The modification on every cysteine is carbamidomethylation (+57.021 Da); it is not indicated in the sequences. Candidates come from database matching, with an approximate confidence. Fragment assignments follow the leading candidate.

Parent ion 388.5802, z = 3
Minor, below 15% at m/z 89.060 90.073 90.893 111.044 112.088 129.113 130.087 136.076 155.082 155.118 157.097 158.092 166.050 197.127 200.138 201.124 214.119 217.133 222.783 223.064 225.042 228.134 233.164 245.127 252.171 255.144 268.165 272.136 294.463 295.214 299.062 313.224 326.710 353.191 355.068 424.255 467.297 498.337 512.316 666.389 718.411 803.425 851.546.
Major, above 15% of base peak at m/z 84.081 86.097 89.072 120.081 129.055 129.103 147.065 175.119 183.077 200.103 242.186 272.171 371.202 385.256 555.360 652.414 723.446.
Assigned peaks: immonium K-NH3 84.08; immonium L/I 86.10; immonium R-NH3 112.09; immonium R 129.11; int. PG 155.08; y1-NH3+ 158.09; y1+ 175.12; b2-NH3+ 183.08; b2+ 200.10; int. KA 200.14; int. LK 242.19; y2-NH3+ 255.14; int. PGI 268.17; y2+ 272.17; int. LKA 313.22; y6++ 326.71; y3+ 385.26; b4-NH3+ 424.26; y4+ 498.34; b5+ 512.32; y5+ 555.36; y6+ 652.41; b7+ 666.39; y7+ 723.45; y8+ 851.55
Ranking:
* AQLKAPGILPR: 99%
Mods: none | Theoretical neutral mass: 1162.7186 Da | Explained intensity: 60% | Protein's organism: Verticillium dahliae | Neutral mass: 1162.719 Da | Order taken from the database: A1-Q2

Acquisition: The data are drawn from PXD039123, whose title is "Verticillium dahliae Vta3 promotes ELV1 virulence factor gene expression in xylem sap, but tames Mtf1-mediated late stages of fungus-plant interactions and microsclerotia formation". The sample was prepared from Verticillium dahliae JR2. The study examines how the transcription factor Vta3 of the tomato wilt fungus Verticillium dahliae controls virulence genes and the regulator Mtf1. For proteomics, GFP-Trap pull-downs from the wild type, a free-GFP strain and a Vta3-GFP strain tested whether Mtf1 co-purifies with Vta3. Experimental condition: strain: JR2; material: mycelium; medium: potato dextrose medium; time: 5 days growth; extract: GFP-Trap pull-down eluate. The protein sample was treated with trypsin for digestion. Instrument = Q Exactive HF. Note that fragments of known charge are reported as if singly charged.